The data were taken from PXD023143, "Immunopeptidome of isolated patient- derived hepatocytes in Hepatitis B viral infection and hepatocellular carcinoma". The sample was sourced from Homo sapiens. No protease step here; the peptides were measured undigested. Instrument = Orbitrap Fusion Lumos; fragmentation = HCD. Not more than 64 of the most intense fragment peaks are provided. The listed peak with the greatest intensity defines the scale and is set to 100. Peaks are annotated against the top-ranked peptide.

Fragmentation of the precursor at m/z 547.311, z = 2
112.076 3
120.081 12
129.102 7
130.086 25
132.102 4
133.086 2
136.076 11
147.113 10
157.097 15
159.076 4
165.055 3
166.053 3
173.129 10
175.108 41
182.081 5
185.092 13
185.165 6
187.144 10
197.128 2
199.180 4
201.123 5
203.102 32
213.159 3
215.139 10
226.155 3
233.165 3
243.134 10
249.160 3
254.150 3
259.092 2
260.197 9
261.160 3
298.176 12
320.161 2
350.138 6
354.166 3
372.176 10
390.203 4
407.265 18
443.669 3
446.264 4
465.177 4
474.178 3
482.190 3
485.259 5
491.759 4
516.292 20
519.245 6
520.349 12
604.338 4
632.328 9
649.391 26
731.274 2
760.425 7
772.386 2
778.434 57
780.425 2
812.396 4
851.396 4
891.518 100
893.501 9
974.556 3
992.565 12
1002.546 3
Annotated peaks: 120.08 (Imm-F), 129.10 (y1-H2O+), 130.09 (y1-NH3+), 147.11 (y1+), 175.11 (a2+), 185.09 (b2-H2O+), 187.14 (TL-CO internal), 197.13 (TL-H2O internal), 203.10 (b2+), 215.14 (TL internal), 233.17 (IF-CO internal), 243.13 (LE internal), 259.09 (EE internal), 260.20 (y2+), 261.16 (IF internal), 298.18 (b3-H2O+), 354.17 (LEE-H2O internal), 372.18 (LEE internal), 390.20 (EIF internal), 407.27 (y3+), 446.26 (y7++), 485.26 (LEEI internal), 519.25 (EEIF internal), 520.35 (y4+), 649.39 (y5+), 760.43 (y6-H2O+), 778.43 (y6+), 891.52 (y7+), 974.56 (y8-H2O+), 992.57 (y8+)
First choice: TTLEEIFLK (confidence 0.99)
Elemental formula: C51H84N10O16; Calculated monoisotopic mass: 1092.6067 Da; Matched intensity: 73%; Backbone bonds with an ion: 8 of 8; Order taken from the database: none